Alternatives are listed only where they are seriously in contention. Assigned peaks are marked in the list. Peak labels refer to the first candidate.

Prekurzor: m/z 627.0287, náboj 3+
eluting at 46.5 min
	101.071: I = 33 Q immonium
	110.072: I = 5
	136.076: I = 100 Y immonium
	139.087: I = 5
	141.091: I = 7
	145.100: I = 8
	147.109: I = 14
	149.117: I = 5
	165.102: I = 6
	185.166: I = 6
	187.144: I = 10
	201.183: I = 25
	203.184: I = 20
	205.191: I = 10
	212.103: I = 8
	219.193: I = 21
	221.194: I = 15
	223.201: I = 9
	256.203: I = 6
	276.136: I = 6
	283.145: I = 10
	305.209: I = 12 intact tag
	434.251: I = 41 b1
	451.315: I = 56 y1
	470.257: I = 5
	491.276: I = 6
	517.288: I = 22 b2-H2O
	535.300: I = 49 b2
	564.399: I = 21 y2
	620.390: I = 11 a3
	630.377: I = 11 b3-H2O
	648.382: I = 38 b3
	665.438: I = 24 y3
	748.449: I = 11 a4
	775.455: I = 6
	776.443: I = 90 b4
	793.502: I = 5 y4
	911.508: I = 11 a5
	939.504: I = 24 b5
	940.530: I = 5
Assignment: [iTRAQ8plex]-ETLQYFQTLK[iTRAQ8plex] (confidence 0.99)
Calculated mass: 1878.0712 Da; Error: -3.7 ppm; Share of listed intensity explained: 72%; Backbone bonds with an ion: 9 of 9; Order not shown by the fragments: none

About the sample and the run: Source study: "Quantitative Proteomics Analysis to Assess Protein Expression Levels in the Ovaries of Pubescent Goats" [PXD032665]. Sampled organism(s): Capra hircus. The sample: strain: Anhui white goat; material: ovary; itraq mix: prepubertal and pubertal ovaries. Peptides were produced with trypsin as the protease. The instrument in this experiment was Q Exactive HF.